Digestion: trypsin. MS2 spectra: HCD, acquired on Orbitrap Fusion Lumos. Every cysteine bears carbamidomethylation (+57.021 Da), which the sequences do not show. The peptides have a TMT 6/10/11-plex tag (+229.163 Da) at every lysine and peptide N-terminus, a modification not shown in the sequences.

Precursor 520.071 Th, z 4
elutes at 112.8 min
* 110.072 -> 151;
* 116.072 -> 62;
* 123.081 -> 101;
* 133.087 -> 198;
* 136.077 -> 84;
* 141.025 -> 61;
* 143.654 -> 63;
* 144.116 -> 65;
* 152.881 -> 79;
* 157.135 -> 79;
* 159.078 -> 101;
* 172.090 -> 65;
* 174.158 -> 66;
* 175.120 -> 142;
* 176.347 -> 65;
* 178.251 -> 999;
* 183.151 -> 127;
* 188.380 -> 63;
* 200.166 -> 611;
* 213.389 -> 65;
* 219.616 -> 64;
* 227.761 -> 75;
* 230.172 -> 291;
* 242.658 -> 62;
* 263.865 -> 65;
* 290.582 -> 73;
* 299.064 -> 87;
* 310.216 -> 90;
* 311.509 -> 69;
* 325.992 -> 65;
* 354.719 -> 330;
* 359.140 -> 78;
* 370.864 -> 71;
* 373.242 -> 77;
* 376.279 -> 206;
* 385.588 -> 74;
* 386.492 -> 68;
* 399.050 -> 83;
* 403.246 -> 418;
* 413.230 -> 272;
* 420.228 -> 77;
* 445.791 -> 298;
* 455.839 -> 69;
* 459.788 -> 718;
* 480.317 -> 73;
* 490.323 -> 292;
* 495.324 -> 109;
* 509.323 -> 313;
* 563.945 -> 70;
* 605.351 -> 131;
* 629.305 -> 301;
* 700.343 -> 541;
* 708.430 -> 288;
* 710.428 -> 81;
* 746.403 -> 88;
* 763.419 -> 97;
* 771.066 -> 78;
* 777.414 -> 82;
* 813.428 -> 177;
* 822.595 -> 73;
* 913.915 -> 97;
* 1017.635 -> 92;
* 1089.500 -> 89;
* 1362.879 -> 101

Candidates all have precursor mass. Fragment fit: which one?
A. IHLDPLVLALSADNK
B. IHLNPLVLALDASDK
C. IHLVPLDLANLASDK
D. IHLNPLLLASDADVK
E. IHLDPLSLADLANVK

Answer: A
Matches (b and y ions) = 11 for A, 2 for B, 4 for C, 2 for D and 6 for E.

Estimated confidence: almost certain
What each peak is: 376.279 = y1; 490.323 = y2; 605.351 = y3; 763.419 = y5; 480.317 = b2; 708.430 = b4; 354.719 = b4²⁺; 403.246 = b5²⁺; 459.788 = b6²⁺; 1017.635 = b7; 509.323 = b7²⁺; 310.216 = int. PLV; 110.072 = imm. H; 230.172 = whole tag